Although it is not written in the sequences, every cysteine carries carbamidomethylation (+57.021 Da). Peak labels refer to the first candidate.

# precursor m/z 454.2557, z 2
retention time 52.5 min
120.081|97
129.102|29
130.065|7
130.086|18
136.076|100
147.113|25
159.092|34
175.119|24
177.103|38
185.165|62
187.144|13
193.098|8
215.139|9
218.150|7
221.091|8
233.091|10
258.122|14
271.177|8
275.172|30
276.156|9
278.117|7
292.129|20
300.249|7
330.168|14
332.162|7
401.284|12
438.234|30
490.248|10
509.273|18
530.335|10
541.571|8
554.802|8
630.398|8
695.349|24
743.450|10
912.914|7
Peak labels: 129.10 y1-H2O, 130.09 y1-NH3, 136.08 immonium Y, 147.11 y1, 159.09 immonium W, 185.17 a2, 193.10 int. YG-CO, 218.15 y2, 221.09 int. YG, 258.12 int. WA, 275.17 y3, 292.13 int. AYG, 438.23 y4, 509.27 y5, 695.35 y6
Best candidate: VIWAYGAK 0.99
Calculated monoisotopic mass: 906.4963 Da
Mass error: +0.6 ppm
Matched intensity: 57%
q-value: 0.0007
Source protein: Bifunctional polymyxin resistance protein ArnA (arnA, B4ETL7)
Protein's organism: Proteus mirabilis
Residues the ladder does not order: V1-I2

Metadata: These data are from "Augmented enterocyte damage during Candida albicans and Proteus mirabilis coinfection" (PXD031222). Species listed for the study: Candida albicans and Proteus mirabilis HI4320. The sample: strain: HI4320; medium: KBM cell culture medium; treatment: none (unconditioned medium); time: 5 h. Digested with trypsin. Spectra from Q Exactive HF.